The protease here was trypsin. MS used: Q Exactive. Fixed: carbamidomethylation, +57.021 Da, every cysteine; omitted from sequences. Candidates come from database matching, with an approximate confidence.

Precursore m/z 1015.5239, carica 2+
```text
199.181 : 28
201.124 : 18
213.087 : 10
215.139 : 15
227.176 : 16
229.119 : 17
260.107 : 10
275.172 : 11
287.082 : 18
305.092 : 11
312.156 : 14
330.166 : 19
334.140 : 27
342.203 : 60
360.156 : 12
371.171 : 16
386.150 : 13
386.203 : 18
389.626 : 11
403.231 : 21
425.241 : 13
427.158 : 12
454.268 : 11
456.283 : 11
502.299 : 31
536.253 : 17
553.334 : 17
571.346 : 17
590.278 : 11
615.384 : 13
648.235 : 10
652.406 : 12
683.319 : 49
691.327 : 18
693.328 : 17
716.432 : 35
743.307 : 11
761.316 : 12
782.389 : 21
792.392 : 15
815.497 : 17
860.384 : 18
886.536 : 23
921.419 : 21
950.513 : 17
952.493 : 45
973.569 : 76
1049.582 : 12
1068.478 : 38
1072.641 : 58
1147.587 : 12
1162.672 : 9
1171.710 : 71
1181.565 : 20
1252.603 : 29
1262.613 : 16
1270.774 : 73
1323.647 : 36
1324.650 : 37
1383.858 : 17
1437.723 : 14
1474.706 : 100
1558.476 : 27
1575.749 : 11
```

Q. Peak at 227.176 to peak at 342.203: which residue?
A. The residue mass of aspartate (D) is 115.027, which matches the gap of 115.027.

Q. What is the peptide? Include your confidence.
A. LIDITPDFYGLVFCQTK 0.99

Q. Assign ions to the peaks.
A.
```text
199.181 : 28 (a2)
201.124 : 18 (?)
213.087 : 10 (?)
215.139 : 15 (?)
227.176 : 16 (b2)
229.119 : 17 (?)
260.107 : 10 (?)
275.172 : 11 (?)
287.082 : 18 (?)
305.092 : 11 (?)
312.156 : 14 (int(DIT-H2O))
330.166 : 19 (int(DIT))
334.140 : 27 (?)
342.203 : 60 (b3)
360.156 : 12 (int(PDF))
371.171 : 16 (?)
386.150 : 13 (?)
386.203 : 18 (?)
389.626 : 11 (?)
403.231 : 21 (?)
425.241 : 13 (?)
427.158 : 12 (?)
454.268 : 11 (?)
456.283 : 11 (?)
502.299 : 31 (?)
536.253 : 17 (y4)
553.334 : 17 (?)
571.346 : 17 (?)
590.278 : 11 (?)
615.384 : 13 (?)
648.235 : 10 (?)
652.406 : 12 (?)
683.319 : 49 (y5)
691.327 : 18 (?)
693.328 : 17 (int(PDFYGL))
716.432 : 35 (?)
743.307 : 11 (?)
761.316 : 12 (?)
782.389 : 21 (y6)
792.392 : 15 (?)
815.497 : 17 (?)
860.384 : 18 (?)
886.536 : 23 (?)
921.419 : 21 (?)
950.513 : 17 (?)
952.493 : 45 (y8)
973.569 : 76 (?)
1049.582 : 12 (?)
1068.478 : 38 (?)
1072.641 : 58 (?)
1147.587 : 12 (?)
1162.672 : 9 (?)
1171.710 : 71 (?)
1181.565 : 20 (?)
1252.603 : 29 (?)
1262.613 : 16 (?)
1270.774 : 73 (?)
1323.647 : 36 (?)
1324.650 : 37 (?)
1383.858 : 17 (?)
1437.723 : 14 (?)
1474.706 : 100 (y12)
1558.476 : 27 (?)
1575.749 : 11 (y13)
```
Likely also present: GCSVEDIVVVSAVTLVQAGK/2 at m/z 1016.05, with 275.172: y3, 305.092: b3, 403.231: y4, 502.299: y5, 615.384: y6, 648.235: b6, 716.432: y7, 761.316: b7, 815.497: y8, 860.384: b8, 886.536: y9, 973.569: y10, 1072.641: y11, 1171.710: y12, 1270.774: y13, 1383.858: y14